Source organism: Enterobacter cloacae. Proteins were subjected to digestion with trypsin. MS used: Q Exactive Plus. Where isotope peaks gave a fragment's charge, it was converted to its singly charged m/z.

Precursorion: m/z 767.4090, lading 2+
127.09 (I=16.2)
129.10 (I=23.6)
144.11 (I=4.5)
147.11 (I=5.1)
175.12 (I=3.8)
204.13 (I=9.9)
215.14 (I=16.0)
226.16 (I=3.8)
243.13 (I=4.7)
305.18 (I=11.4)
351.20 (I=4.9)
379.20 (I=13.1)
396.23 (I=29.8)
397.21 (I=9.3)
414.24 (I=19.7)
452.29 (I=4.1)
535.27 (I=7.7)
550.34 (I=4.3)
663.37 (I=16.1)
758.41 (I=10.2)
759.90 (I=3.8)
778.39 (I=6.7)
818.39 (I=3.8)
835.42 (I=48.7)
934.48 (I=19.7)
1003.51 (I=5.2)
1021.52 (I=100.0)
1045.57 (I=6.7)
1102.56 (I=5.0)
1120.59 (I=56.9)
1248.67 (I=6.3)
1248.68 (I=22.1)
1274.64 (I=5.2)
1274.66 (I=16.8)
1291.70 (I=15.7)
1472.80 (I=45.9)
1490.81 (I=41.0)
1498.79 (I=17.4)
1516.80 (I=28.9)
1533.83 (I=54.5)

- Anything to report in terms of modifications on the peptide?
  Yes. Modification(s): carbamylation on K3.

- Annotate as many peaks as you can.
  147.11 -> y1, 204.13 -> y2, 305.18 -> y3, 535.27 -> y5, 663.37 -> y6, 778.39 -> y7, 835.42 -> y8, 934.48 -> y9, 1021.52 -> y10, 1120.59 -> y11, 1291.70 -> y12, 243.13 -> b2, 414.24 -> b3, 129.10 -> y1-H2O, 818.39 -> y8-NH3, 1003.51 -> y10-H2O, 1274.66 -> y12-NH3, 396.23 -> b3-H2O, 397.21 -> b3-NH3, 215.14 -> a2, 758.41 -> precursor-H2O^2

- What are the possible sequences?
  EIK[Carbamyl]VSVGDKTETGK
Estimated confidence: probable, 90%
Alternatives: none close